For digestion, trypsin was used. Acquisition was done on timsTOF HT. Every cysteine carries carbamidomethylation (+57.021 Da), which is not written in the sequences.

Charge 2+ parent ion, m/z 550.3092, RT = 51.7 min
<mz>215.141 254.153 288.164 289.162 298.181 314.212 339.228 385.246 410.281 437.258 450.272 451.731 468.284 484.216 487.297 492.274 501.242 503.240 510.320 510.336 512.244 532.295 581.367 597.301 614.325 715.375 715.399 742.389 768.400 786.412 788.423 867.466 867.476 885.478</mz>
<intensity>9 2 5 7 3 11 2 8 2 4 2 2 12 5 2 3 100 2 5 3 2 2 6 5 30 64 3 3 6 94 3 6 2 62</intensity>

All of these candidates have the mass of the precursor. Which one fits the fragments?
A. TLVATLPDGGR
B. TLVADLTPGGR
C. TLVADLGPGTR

The answer is A, TLVATLPDGGR. Matched b and y ions: 9 for A, 7 for B and 6 for C.

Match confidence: near certain, 99%
Fragment matches:
501.242	y5
786.412	y8
715.375	y7
885.478	y9
614.325	y6
468.284	b5-H2O
314.212	b3
215.141	b2
385.246	b4
289.162	y3
867.466	y9-H2O
581.367	b6-H2O
768.400	y8-H2O
484.216	y5-NH3
597.301	y6-NH3